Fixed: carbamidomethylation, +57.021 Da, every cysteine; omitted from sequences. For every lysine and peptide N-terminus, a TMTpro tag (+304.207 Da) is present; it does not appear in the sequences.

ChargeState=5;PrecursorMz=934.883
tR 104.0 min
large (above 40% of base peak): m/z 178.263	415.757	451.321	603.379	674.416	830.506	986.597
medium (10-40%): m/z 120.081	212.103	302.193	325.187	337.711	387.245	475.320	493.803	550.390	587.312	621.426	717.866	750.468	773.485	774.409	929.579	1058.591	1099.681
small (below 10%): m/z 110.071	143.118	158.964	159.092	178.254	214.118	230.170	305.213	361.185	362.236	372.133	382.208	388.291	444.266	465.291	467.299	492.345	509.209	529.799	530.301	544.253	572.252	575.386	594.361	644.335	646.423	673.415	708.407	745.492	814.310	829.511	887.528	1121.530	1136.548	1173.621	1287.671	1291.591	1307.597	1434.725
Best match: GLQAVGVGIFPNLGLVNHDCWPNCTVIFNN(deam)GNHEAVK (prob. 98%)
Elemental formula: C196[13C]14H323N53[15N]4O59S2 | Monoisotopic mass: 4669.3819 Da | Intensity explained: 69% | Cleavages seen: 19 of 36 | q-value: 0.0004 | Protein: Histone-lysine N-methyltransferase Smyd1 (Smyd1, P97443) | Location: 189-225 | Organism: Mus musculus | Order not fixed by the main ion series: F10-V26, G31-N32
Fragment matches: {"110.071": "imm H", "120.081": "imm F", "159.092": "imm W", "212.103": "internal PN", "214.118": "internal VN", "305.213": "cleaved tag", "325.187": "internal PNL", "362.236": "b1", "372.133": "internal PNC", "382.208": "internal PNLG", "444.266": "y5 2+", "451.321": "y1", "475.320": "b2", "529.799": "y7 2+", "530.301": "y7 2+ M+1", "550.390": "y2", "572.252": "internal PNCTV", "575.386": "a3", "587.312": "y8 2+", "594.361": "internal PNLGLV", "603.379": "b3", "621.426": "y3", "644.335": "y9 2+", "646.423": "a4", "674.416": "b4", "717.866": "y10 2+", "745.492": "a5", "750.468": "y4", "773.485": "b5", "774.409": "y11 2+", "830.506": "b6", "887.528": "y5", "929.579": "b7", "986.597": "b8", "1058.591": "y7", "1099.681": "b9", "1173.621": "y8", "1287.671": "y9", "1434.725": "y10"}

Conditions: The biological material was derived from Mus musculus. Sample details: material: heart. The sample was digested using trypsin. The peptide ions were fragmented by HCD; the mass spectrometer was Orbitrap Fusion Lumos.